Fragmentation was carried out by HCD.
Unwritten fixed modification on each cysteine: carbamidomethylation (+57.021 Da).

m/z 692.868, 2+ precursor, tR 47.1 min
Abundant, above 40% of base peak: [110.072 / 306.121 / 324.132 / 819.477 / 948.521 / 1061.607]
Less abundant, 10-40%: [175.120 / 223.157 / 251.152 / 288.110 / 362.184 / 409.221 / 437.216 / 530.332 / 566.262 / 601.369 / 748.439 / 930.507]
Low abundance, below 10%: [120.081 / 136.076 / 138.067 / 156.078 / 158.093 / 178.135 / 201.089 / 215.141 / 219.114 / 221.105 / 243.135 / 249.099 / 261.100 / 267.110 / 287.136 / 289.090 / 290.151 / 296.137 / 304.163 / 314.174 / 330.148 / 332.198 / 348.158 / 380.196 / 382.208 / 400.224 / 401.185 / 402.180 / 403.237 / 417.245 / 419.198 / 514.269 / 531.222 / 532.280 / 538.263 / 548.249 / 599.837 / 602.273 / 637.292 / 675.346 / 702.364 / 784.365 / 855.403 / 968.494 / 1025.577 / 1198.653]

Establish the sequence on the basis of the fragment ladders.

The precursor appears at m/z 692.868 with charge 2+; its neutral mass is 1383.721 Da.

The y-ion series, read from the C-terminus, with a start of 19.018 (water plus a proton):
y1 175.120: +156.102 = R
y2 304.163: +129.043 = E
y3 417.245: +113.082 = L/I
y4 530.332: +113.087 = L/I
y5 601.369: +71.037 = A
y6 748.439: +147.070 = F
y7 819.477: +71.038 = A
y8 948.521: +129.044 = E
y9 1061.607: +113.086 = L/I
y10 1198.653: +137.046 = H
End of the y ladder to MH+: 186.08 = a gap that could be W, or A + D, or E + G

b ladder as read from the N-terminus, with a proton (1.007) as the base:
b? 324.132: +323.125 = a gap that could be H + W
b? 437.216: +113.084 = L/I
b? 566.262: +129.046 = E
b? 637.292: +71.030 = A
b? 784.365: +147.073 = F
b? 855.403: +71.038 = A
b? 968.494: +113.091 = L/I
Step from the final b ion to the whole peptide (MH+ - H2O): 398.22 = an unread stretch

From these steps alone: [186.08 Da]HLEAFALLER. L is written for L/I.

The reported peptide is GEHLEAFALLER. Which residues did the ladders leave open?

The gap of 186.08 is GE, calculated 186.064.
The whole peptide comes to 1383.715 Da, against 1383.721 measured.

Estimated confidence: 99%
Peaks accounted for: y8 948.521; b3 324.132; b3-H2O 306.121; y9 1061.607; y7 819.477; immonium H 110.072; y6 748.439; y1 175.120; int(HL) 251.152; int(HL-CO) 223.157; y5 601.369; b4 437.216; int(EHL-H2O) 362.184; a4 409.221; y8-H2O 930.507; b5 566.262; y4 530.332; y10++ 599.837; int(EH-H2O) 249.099; y3 417.245; y3-NH3 400.224; b6 637.292; int(EHL) 380.196; immonium F 120.081; int(LE) 243.135; int(AFAL) 403.237; y2 304.163; int(AFA) 290.151; int(EH) 267.110; y1-NH3 158.093; a5 538.263; y2-NH3 287.136; int(AF) 219.114; b7 784.365; int(LEA) 314.174; b10-H2O++ 532.280; int(FAL) 332.198; int(LE-CO) 215.141; b9 968.494; int(EA) 201.089; int(EAF) 348.158; y10 1198.653; int(EAFA) 419.198; a3 296.137; int(EAF-H2O) 330.148; b5-H2O 548.249; b8 855.403